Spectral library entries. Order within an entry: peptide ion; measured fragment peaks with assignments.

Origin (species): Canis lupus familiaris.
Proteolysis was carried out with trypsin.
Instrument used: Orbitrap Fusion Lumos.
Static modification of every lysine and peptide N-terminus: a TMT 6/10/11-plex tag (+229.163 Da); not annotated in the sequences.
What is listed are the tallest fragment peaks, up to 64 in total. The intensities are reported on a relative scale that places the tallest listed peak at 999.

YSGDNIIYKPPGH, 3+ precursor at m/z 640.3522
110.071, 59 imm. H
136.076, 70 imm. Y
147.949, 54
147.958, 66
147.967, 138
147.977, 151
147.987, 70
147.997, 52
148.614, 42
156.076, 258 y1
162.903, 41
173.092, 77
173.150, 72
175.055, 42
175.119, 84
179.148, 42
213.098, 80 y2
230.170, 927 intact tag
248.181, 55
270.145, 280
310.151, 316 y3
313.244, 68
330.270, 56
343.254, 91
376.276, 130
386.261, 219
393.232, 112 b1
407.204, 999 y4
409.385, 49
445.748, 50
455.320, 53 int KP
473.329, 67
480.266, 85 b2
486.427, 50
495.216, 42
502.230, 42
521.328, 234 int YK
537.286, 75 b3
549.325, 60
553.336, 45
568.969, 43
608.351, 59
610.449, 50
631.362, 69
634.415, 95 int IYK
652.315, 523 b4
738.357, 55 a5
745.528, 50
764.467, 74 y5
766.357, 780 b5
851.444, 187 a6
879.442, 428 b6
882.497, 61 b12++
927.526, 153 y6
937.555, 49
964.532, 65 a7
992.525, 194 b7
1040.612, 67 y7
1125.605, 64
1172.616, 102
1355.724, 47
1476.257, 54
1484.856, 173 a9
1512.844, 360 b9
Confidence: 99%